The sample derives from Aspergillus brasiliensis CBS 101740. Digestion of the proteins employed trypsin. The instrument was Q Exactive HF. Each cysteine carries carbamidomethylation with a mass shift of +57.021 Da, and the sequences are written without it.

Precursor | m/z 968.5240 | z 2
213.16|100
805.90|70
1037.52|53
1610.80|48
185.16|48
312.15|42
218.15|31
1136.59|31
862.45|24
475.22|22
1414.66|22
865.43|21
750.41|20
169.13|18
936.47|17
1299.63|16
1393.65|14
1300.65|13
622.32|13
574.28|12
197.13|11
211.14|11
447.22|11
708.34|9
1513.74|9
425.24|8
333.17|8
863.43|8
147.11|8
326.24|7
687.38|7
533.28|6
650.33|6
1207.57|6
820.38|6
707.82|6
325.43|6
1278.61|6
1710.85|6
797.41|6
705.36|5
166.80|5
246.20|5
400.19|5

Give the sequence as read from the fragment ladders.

The uncharged mass of the precursor at m/z 968.5240 (2+) is 1935.033 Da.

In the y series, reading runs from the C-terminus and begins at water plus a proton (19.018):
y1 147.11: +128.09 = K
y2 218.15: +71.04 = A
y3 333.17: +115.02 = D
y(n) 622.32: +289.15 = an unassigned stretch
y(n) 750.41: +128.09 = K
y(n) 865.43: +115.02 = D
y(n) 936.47: +71.04 = A
y(n) 1037.52: +101.05 = T
y(n) 1136.59: +99.07 = V
y(n) 1414.66: +278.07 = tentatively M + M(+15.99), order unknown
y(n) 1513.74: +99.08 = V
y(n) 1610.80: +97.06 = P
Whole peptide (MH+) minus the last y ion: 325.24 = an unassigned stretch

Series: b; read from: N-terminus; start: a proton (1.007):
b2 213.16: +212.15 = tentatively L/I + V, order unknown
b3 326.24: +113.08 = L/I

So far the sequence reads {212.15}LPV{278.07}VTADK{289.15}DAK, with masses in place of the unread parts. I and L are not distinguished.

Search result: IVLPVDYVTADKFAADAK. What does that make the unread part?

IV accounts for the 212.15 gap (calc. 212.152).
DY accounts for the 278.07 gap (calc. 278.090).
FAA accounts for the 289.15 gap (calc. 289.143).
Whole peptide: calculated 1935.035 Da, measured 1935.033.

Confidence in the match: 0.99
Annotation:
147.11	y1
218.15	y2
333.17	y3
622.32	y6
750.41	y7
865.43	y8
936.47	y9
1037.52	y10
1136.59	y11
650.33	y12(2+)
1414.66	y13
1513.74	y14
1610.80	y15
805.90	y15(2+)
862.45	y16(2+)
213.16	b2
326.24	b3
185.16	a2
169.13	internal-PV-CO
197.13	internal-PV
211.14	internal-LP
312.15	internal-PVD
425.24	internal-LPVD
475.22	internal-PVDY
574.28	internal-PVDYV